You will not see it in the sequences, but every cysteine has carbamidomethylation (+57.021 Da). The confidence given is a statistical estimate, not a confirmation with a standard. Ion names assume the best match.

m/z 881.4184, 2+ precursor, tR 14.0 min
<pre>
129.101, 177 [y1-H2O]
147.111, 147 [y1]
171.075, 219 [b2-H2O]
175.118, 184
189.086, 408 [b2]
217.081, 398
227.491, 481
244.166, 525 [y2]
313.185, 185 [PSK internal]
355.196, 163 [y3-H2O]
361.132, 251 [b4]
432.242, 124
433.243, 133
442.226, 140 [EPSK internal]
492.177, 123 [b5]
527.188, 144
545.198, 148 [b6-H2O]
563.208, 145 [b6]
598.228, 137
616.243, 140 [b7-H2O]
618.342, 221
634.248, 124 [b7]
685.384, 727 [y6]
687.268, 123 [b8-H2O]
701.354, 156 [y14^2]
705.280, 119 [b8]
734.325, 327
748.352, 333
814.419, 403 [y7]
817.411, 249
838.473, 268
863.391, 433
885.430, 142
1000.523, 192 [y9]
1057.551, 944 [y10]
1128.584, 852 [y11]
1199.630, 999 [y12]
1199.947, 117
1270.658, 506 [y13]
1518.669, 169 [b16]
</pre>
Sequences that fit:
- STGDMAAAGSVEPSKEPK: 0.99
Intensity explained: 69%
Source protein: Tight junction protein 2 (TJP2, A0A3Q1NJS7)
Species: Bos taurus
Measured neutral mass: 1760.822 Da

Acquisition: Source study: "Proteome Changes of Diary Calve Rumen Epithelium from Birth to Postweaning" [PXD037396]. Taxon: Bos taurus. Sample conditions: strain: Holstein; material: rumen epithelium. For digestion, trypsin was used. How were the spectra acquired? On Q Exactive HF, using HCD.